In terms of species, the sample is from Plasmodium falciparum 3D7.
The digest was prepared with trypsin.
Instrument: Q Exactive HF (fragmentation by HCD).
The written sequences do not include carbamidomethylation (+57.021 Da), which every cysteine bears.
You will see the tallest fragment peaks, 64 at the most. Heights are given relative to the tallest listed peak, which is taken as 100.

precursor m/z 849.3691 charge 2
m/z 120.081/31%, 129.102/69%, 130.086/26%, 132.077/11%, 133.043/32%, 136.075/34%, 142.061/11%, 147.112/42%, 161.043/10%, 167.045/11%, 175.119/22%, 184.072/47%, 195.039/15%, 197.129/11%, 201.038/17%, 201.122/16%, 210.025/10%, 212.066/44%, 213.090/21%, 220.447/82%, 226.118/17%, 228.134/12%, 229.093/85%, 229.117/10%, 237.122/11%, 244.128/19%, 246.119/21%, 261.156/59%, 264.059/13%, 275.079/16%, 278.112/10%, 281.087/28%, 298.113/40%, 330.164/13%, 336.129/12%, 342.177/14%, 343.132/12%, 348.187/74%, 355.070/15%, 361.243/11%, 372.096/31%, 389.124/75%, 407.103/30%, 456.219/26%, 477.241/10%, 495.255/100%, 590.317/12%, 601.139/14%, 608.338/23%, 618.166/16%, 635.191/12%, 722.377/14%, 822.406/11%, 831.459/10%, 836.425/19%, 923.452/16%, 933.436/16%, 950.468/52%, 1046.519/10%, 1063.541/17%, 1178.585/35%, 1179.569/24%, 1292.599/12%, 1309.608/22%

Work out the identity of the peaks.
120.081: immonium F; 129.102: y1-H2O; 130.086: y1-NH3; 133.043: immonium C(cam); 147.112: y1; 201.122: DI-CO internal; 212.066: b2-NH3; 228.134: IN internal; 229.093: b2; 229.117: DI internal; 244.128: y2-NH3; 261.156: y2; 275.079: NC internal; 342.177: INN internal; 348.187: y3; 372.096: b3-NH3; 389.124: b3; 407.103: CMD internal; 456.219: INNN internal; 477.241: y4-H2O; 495.255: y4; 608.338: y5; 618.166: b5-NH3; 635.191: b5; 722.377: y6; 836.425: y7; 933.436: y8-NH3; 950.468: y8; 1046.519: y9-NH3; 1063.541: y9; 1178.585: y10; 1292.599: y11-NH3; 1309.608: y11

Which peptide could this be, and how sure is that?
  NNCMDINNNIFSNK [99%]

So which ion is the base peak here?
m/z 495.255 corresponds to y4, i.e. the last 4 residues (FSNK), charge 1+.

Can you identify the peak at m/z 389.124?
m/z 389.124 is due to b3, that is, the first 3 residues (NNC), charge 1+.

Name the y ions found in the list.
y1, y2, y3, y4, y5, y6, y7, y8, y9, y10 and y11.

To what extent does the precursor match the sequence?
We calculate m/z 849.3721, so the error is -3.6 ppm.